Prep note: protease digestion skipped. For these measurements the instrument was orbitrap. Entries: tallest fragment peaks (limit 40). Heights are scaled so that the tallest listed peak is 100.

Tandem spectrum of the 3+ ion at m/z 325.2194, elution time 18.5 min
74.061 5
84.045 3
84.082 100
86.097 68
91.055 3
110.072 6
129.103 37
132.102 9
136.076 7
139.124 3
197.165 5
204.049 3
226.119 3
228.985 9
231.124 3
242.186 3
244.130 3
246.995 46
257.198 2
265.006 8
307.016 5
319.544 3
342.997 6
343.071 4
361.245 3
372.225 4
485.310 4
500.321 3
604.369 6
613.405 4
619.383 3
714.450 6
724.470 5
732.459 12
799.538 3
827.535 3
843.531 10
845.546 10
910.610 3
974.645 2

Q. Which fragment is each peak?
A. 132.102 y1, 361.245 y3, 604.369 y5, 732.459 y6, 845.546 y7, 242.186 b2, 485.310 b4, 613.405 b5, 714.450 y6-H2O, 827.535 y7-H2O, 724.470 b6-NH3, 319.544 precursor-NH3³⁺, 372.225 internal KDK, 500.321 internal KDKK, 74.061 imm(T), 84.082 imm(K-NH3), 86.097 imm(L/I)

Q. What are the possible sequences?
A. KLKDKKTL 99%

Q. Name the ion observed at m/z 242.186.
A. m/z 242.186 represents b2, namely the first 2 residues (KL), charge 1+.

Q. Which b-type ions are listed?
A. b2, b4 and b5.

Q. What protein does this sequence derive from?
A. Dynamin-binding protein (DNMBP, Q6XZF7), residues 1140 to 1147.

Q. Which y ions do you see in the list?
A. y1, y3, y5, y6 and y7.